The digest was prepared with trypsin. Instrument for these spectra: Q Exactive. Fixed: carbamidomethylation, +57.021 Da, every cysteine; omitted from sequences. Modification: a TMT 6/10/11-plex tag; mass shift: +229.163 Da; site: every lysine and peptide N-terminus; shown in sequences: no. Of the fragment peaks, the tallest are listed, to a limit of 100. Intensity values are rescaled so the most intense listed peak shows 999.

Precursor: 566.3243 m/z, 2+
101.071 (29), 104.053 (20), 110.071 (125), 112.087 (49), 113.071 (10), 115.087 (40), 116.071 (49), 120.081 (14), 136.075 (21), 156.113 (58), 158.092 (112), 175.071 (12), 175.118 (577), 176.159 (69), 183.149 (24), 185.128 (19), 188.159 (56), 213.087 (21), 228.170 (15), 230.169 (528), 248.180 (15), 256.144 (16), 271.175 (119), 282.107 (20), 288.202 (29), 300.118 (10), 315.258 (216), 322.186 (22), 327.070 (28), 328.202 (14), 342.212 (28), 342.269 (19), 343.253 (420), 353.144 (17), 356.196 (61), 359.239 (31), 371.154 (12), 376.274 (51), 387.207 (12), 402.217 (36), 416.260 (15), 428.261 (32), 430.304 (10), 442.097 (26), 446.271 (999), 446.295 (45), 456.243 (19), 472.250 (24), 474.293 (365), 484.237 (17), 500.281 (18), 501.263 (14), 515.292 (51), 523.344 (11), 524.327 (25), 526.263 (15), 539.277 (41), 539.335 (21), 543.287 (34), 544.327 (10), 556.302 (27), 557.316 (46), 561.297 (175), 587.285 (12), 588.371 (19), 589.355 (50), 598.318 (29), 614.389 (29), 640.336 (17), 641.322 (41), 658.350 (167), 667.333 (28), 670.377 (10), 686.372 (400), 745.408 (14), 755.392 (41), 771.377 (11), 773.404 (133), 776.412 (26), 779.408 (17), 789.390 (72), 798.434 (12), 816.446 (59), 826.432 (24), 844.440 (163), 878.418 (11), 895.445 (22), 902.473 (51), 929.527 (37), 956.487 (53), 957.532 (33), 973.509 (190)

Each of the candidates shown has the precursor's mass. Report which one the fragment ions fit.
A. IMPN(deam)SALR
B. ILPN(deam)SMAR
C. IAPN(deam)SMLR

Best fit: A
Matched b and y ions stand at 13 for A, 4 for B and 6 for C.

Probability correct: 0.99
Annotation: 104.053 [Imm-M], 112.087 [Imm-R-NH3], 158.092 [y(1)-NH3], 175.118 [y(1)], 185.128 [int. AL], 213.087 [int. PN(deam)], 230.169 [tag ion], 271.175 [y(2)-NH3], 282.107 [int. PN(deam)S-H2O], 288.202 [y(2)], 300.118 [int. PN(deam)S], 315.258 [a(1)], 342.212 [y(3)-NH3], 343.253 [b(1)], 359.239 [y(3)], 371.154 [int. PN(deam)SA], 428.261 [y(4)-H2O], 446.271 [y(4)], 446.295 [a(2)], 474.293 [b(2)], 484.237 [int. PN(deam)SAL], 543.287 [y(5)-H2O], 557.316 [p-H2O++], 561.297 [y(5)], 640.336 [y(6)-H2O], 641.322 [y(6)-NH3], 658.350 [y(6)], 686.372 [b(4)], 745.408 [a(5)], 755.392 [b(5)-H2O], 771.377 [y(7)-H2O], 773.404 [b(5)], 789.390 [y(7)], 816.446 [a(6)], 826.432 [b(6)-H2O], 844.440 [b(6)], 929.527 [a(7)], 957.532 [b(7)]